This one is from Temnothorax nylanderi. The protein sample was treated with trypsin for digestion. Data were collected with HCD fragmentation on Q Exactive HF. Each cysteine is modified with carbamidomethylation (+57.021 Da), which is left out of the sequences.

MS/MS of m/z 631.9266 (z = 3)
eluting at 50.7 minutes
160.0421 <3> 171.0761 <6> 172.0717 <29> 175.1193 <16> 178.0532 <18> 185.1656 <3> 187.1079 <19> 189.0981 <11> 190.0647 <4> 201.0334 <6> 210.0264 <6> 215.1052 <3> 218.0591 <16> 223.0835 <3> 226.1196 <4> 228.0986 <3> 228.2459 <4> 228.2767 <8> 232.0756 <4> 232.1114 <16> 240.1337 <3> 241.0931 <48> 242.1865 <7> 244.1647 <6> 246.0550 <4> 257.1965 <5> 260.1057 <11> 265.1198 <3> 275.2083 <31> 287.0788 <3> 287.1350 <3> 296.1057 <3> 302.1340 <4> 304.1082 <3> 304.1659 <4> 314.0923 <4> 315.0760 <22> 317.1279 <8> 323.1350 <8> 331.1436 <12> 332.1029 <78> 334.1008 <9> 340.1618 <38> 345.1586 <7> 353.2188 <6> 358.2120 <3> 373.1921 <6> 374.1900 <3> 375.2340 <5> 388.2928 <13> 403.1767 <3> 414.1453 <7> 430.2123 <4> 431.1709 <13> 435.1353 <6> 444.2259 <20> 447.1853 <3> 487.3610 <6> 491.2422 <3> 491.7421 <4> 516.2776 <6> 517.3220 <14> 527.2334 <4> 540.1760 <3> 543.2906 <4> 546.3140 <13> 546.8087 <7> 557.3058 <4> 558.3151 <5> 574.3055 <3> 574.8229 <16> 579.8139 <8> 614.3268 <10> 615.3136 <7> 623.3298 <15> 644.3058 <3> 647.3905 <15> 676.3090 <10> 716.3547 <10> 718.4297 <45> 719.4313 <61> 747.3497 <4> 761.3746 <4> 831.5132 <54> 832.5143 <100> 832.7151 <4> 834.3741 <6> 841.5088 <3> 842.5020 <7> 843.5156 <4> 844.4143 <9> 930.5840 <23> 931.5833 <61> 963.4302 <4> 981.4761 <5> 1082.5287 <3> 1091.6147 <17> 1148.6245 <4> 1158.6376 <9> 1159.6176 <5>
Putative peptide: EYCYTDVESACGTNPK
Match confidence: moderate
Measured neutral mass: 1892.758 Da
Assigned peaks: 244.1647 y(2), 358.2120 y(3), 516.2776 y(5), 676.3090 y(6), 747.3497 y(7), 834.3741 y(8), 963.4302 y(9), 435.1353 b(3)-H2O, 265.1198 a(2)